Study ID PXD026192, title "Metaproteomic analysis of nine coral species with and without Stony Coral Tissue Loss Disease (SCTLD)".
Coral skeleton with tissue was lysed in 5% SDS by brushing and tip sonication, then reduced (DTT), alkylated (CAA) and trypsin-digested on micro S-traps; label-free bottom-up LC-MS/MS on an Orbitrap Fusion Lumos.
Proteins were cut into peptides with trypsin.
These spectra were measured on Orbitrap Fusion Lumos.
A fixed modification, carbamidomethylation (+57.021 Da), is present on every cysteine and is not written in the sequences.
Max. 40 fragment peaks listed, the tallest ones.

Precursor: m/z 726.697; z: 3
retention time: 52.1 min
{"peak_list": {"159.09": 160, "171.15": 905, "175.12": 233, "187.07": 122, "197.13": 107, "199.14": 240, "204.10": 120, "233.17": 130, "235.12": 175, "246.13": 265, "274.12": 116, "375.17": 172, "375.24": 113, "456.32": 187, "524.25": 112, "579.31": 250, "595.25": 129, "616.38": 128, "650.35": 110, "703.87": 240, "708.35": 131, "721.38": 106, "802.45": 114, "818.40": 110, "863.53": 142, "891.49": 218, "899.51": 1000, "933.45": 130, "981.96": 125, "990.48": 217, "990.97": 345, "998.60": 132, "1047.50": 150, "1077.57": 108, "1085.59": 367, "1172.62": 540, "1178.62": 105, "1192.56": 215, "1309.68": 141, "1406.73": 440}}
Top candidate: VVNGEN[Deamidated]ASPHSWPWQISLR
Chance of being right: 75%
Lower-ranked matches: VVN[Deamidated]GENASPHSWPWQISLR [20%]
The fragments leave the site open.
Observed mass: 2177.069 Da
Explained peaks, taking the likeliest candidate: 899.51: y7, 171.15: a2, 1172.62: y9, 1406.73: y11, 1085.59: y8, 990.97: y17++ isotope, 703.87: y11++, 199.14: b2, 175.12: y1, 990.48: y17++, 235.12: internal PH, 159.09: Imm-W, 1309.68: y10, 933.45: y16++, 616.38: y5, 981.96: y17-NH3++, 187.07: internal GE, 802.45: y6, 375.24: y3